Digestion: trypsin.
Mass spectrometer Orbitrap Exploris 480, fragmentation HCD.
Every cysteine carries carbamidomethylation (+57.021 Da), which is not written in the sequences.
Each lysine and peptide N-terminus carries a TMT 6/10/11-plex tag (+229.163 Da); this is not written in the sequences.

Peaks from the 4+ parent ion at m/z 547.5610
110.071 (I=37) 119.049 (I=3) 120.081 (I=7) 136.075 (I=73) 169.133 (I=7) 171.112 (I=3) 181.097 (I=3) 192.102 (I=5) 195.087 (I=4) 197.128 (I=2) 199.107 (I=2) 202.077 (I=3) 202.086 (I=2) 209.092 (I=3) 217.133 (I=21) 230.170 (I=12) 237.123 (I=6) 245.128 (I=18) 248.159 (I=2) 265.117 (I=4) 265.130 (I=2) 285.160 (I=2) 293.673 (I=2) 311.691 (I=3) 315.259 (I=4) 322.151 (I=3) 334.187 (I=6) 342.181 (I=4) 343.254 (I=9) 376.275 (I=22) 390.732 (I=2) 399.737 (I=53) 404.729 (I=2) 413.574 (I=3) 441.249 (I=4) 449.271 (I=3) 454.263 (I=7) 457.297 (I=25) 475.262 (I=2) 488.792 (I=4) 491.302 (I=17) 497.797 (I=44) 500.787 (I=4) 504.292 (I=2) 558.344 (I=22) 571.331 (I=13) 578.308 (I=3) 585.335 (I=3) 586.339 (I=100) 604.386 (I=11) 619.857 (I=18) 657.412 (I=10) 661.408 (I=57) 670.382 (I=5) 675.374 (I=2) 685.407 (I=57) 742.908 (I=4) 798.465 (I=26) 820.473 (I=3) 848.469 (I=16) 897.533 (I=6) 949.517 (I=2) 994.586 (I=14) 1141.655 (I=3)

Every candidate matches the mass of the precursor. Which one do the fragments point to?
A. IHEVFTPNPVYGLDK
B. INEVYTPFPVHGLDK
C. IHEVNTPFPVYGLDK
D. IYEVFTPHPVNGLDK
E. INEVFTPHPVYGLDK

The answer is B. The b and y ions that match come to 5 for A, 21 for B, 5 for C, 5 for D and 8 for E.

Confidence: high
Assigned peaks:
376.275	y1
491.302	y2
604.386	y3
661.408	y4
798.465	y5
399.737	y5 2+
897.533	y6
449.271	y6 2+
994.586	y7
497.797	y7 2+
1141.655	y8
571.331	y8 2+
619.857	y9 2+
413.574	y9 3+
670.382	y10 2+
343.254	b1
457.297	b2
586.339	b3
685.407	b4
848.469	b5
949.517	b6
390.732	y5-H2O 2+
488.792	y7-H2O 2+
742.908	y11-H2O 2+
315.259	a1
558.344	a3
657.412	a4
820.473	a5
169.133	internal PV-CO
171.112	internal GL
181.097	internal TP-H2O
195.087	internal HG
197.128	internal PV
199.107	internal TP
217.133	internal PF-CO
237.123	internal YT-CO
245.128	internal PF
265.117	internal YT
334.187	internal PVH
342.181	internal PFP
441.249	internal PFPV
504.292	internal PVHGL
578.308	internal PFPVH
110.071	imm H
120.081	imm F
136.075	imm Y
230.170	tag ion